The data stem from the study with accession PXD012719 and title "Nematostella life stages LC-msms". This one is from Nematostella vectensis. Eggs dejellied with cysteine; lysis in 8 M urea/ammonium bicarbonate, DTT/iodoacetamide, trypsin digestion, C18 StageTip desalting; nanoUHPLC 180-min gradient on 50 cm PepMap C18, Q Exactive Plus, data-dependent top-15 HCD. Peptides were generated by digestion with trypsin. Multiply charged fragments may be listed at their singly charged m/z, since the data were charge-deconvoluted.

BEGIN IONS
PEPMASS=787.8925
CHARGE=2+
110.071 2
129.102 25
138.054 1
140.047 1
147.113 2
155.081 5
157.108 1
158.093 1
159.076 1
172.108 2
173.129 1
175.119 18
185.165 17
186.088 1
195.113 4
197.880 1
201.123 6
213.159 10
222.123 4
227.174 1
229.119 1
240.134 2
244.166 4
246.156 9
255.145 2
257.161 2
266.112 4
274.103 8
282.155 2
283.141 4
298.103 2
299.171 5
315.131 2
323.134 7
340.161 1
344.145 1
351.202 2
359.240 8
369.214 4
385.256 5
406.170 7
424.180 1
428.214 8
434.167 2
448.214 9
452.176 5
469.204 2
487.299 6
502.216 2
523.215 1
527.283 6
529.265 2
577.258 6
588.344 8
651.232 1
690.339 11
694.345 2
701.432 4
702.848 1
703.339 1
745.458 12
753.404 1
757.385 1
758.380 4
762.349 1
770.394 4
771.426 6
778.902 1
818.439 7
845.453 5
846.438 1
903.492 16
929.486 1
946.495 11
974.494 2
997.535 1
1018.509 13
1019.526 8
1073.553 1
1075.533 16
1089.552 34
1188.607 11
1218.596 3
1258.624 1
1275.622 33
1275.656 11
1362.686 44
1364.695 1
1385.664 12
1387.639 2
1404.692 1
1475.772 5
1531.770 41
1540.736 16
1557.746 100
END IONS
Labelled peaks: y1-H2O 129.102 | y1 147.113 | b2 159.076 | y2 244.166 | b3 274.103 | b5 502.216 | y8 845.453 | y9 974.494 | y10 1073.553
Likeliest peptide: SADIDVEGPDFKGPK
Reliability: 90%
Molecular formula: C69H107N17O25 | Calculated monoisotopic mass: 1573.7624 Da | Intensity explained: 7% | Bond coverage: 7 of 14 | Neutral mass: 1573.770 Da | Order not fixed by the main ion series: S1-A2, I4-D5, G8-G13